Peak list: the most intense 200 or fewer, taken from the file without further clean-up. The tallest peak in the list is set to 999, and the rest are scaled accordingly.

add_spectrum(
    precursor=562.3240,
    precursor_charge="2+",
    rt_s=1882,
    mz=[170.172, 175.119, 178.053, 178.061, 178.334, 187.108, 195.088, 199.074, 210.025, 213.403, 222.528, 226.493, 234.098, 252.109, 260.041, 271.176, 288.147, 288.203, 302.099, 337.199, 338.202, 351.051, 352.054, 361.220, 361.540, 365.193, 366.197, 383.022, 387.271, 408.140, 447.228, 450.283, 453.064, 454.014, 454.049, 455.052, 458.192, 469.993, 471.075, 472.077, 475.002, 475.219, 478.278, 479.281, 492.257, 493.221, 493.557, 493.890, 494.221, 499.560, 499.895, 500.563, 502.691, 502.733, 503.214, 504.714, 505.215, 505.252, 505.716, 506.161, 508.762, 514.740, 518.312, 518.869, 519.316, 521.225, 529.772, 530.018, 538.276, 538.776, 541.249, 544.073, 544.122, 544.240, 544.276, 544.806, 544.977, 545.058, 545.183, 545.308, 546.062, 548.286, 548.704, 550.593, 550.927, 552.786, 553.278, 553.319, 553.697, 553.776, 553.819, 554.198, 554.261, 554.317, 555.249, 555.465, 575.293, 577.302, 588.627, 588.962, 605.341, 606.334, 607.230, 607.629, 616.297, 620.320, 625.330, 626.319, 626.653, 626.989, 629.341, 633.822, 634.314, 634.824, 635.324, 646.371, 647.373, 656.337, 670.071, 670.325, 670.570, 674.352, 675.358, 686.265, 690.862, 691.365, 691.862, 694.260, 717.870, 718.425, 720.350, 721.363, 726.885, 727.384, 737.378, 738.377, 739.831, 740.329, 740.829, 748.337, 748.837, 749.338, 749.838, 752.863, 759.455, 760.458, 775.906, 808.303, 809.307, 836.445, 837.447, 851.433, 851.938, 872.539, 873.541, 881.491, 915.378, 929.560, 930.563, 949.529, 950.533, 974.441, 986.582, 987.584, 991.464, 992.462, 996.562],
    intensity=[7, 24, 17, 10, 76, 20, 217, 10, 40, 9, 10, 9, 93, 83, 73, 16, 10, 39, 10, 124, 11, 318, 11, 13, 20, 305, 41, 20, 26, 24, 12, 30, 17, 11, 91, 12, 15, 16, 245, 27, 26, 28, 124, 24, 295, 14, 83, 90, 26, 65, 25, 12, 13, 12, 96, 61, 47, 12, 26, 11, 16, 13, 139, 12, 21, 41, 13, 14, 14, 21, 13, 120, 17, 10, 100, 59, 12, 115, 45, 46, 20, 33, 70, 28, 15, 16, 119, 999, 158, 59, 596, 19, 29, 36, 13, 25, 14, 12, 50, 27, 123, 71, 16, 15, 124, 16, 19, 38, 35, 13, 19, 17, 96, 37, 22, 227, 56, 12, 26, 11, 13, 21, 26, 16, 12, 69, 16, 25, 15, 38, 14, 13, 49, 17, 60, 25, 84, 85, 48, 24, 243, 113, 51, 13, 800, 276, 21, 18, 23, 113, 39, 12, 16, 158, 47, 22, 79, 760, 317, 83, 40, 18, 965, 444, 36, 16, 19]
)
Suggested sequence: HGGILQMVLR
Reliability: 99%
Alternative assignments: -
Explained intensity: 58%
Bonds covered: 9 of 9
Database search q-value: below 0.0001
Species: Staphylococcus aureus
Residues whose order the peaks leave open: none
Ions assigned: 175.12 -> y1; 288.20 -> y2; 387.27 -> y3; 518.31 -> y4; 646.37 -> y5; 759.46 -> y6; 872.54 -> y7; 929.56 -> y8; 986.58 -> y9; 195.09 -> b2; 252.11 -> b3; 365.19 -> b4; 478.28 -> b5; 606.33 -> b6; 737.38 -> b7; 836.45 -> b8; 949.53 -> b9; 271.18 -> y2-NH3; 629.34 -> y5-NH3; 234.10 -> b3-H2O; 720.35 -> b7-NH3; 337.20 -> a4; 450.28 -> a5; 553.32 -> parent-H2O++; 338.20 -> a4 isotope; 366.20 -> b4 isotope; 479.28 -> b5 isotope; 519.32 -> y4 isotope; 553.82 -> parent-H2O++ isotope; 554.32 -> parent-H2O++ 2nd isotope; 647.37 -> y5 isotope; 738.38 -> b7 isotope; 760.46 -> y6 isotope; 837.45 -> b8 isotope; 873.54 -> y7 isotope; 930.56 -> y8 isotope; 950.53 -> b9 isotope; 987.58 -> y9 isotope

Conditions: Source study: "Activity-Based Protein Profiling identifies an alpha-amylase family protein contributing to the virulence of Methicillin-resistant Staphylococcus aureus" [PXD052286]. Species sampled: Staphylococcus aureus. Experimental condition: strain: USA300 JE2; material: cells; medium: tryptic soy agar with 100 mM MgCl2; time: 24 h growth; extract: streptavidin enrichment of probe-labelled proteins. Protease used: trypsin. The mass spectrometer used was LTQ Orbitrap, with CID as the fragmentation method.